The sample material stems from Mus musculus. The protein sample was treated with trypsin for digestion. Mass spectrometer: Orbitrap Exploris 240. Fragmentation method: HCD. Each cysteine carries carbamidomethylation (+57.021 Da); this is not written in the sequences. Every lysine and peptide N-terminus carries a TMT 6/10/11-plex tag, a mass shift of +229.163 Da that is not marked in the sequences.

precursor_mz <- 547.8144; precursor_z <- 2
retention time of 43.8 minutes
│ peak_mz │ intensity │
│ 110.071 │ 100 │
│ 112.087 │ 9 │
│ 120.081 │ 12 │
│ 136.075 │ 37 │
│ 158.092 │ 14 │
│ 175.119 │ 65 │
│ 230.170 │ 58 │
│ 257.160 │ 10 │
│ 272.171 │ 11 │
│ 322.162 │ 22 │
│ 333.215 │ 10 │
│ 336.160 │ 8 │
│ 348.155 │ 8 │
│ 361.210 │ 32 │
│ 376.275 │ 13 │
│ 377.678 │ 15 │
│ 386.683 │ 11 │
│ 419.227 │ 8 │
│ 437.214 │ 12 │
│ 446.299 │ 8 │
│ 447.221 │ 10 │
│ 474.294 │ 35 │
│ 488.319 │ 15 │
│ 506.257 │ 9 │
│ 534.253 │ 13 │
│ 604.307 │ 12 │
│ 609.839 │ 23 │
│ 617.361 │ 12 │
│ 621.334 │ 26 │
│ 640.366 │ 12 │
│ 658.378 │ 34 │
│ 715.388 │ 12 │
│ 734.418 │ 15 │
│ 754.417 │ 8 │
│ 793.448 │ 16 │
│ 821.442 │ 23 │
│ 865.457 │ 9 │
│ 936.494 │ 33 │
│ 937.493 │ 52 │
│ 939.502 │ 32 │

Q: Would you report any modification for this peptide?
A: None to report.

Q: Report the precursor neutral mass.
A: 1093.614 Da, i.e. (m/z − 1.00728) × 2.

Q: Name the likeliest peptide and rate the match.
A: MLPSYVR
Reliability: 99%

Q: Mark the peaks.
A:
- y1, 175.119
- y5, 621.334
- y6, 734.418
- b1, 361.210
- b2, 474.294
- b4, 658.378
- b5, 821.442
- y1-NH3, 158.092
- y2-NH3, 257.160
- y5-NH3, 604.307
- b4-H2O, 640.366
- a1, 333.215
- a2, 446.299
- a5, 793.448
- int PSY, 348.155
- int PSYV, 447.221
- R-NH3 immonium, 112.087
- Y immonium, 136.075
- tag ion, 230.170